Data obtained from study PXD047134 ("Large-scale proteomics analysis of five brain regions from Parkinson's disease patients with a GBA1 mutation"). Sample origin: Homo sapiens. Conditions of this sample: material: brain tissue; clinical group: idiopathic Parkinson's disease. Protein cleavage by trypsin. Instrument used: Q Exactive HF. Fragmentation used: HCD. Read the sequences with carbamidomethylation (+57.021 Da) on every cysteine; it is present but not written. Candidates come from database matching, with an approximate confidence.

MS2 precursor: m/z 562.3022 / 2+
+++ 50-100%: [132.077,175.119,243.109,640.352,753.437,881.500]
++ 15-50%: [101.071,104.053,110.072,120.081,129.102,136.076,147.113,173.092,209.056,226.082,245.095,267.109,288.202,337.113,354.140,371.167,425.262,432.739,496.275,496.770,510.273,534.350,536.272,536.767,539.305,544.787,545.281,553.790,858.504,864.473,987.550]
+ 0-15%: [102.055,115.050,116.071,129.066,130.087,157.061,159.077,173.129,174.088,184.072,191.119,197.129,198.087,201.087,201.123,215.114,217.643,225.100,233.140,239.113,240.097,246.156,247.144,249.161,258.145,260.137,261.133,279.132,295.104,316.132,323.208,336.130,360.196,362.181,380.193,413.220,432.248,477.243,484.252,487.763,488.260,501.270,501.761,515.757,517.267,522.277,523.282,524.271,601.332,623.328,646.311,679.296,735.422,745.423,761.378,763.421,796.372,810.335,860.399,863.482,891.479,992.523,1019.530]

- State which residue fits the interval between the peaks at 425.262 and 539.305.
  The step is 114.043; asparagine (N) has residue mass 114.043 and matches it.

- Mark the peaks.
  y1 = 175.119, y2 = 288.202, y3 = 425.262, y4 = 539.305, y5 = 640.352, y6 = 753.437, y7 = 881.500, b2 = 243.109, b3 = 371.167, b4 = 484.252, y4-NH3 = 522.277, y5-NH3 = 623.328, y6-H2O = 735.422, y7-H2O = 863.482, y7-NH3 = 864.473, y7-H2O(2+) = 432.248, y7-NH3(2+) = 432.739, y8-NH3 = 992.523, y8-H2O(2+) = 496.275, y8-NH3(2+) = 496.770, b2-H2O = 225.100, b2-NH3 = 226.082, b3-NH3 = 354.140, a2 = 215.114, parent-NH3(2+) = 553.790, imm(Q) = 101.071, imm(H) = 110.072

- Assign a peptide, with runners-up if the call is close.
  NQQLTNHIR
ID confidence: 0.99

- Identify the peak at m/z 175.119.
  m/z 175.119, ion y1, the last residue (R), charge 1+.

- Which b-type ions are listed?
  b2, b3 and b4.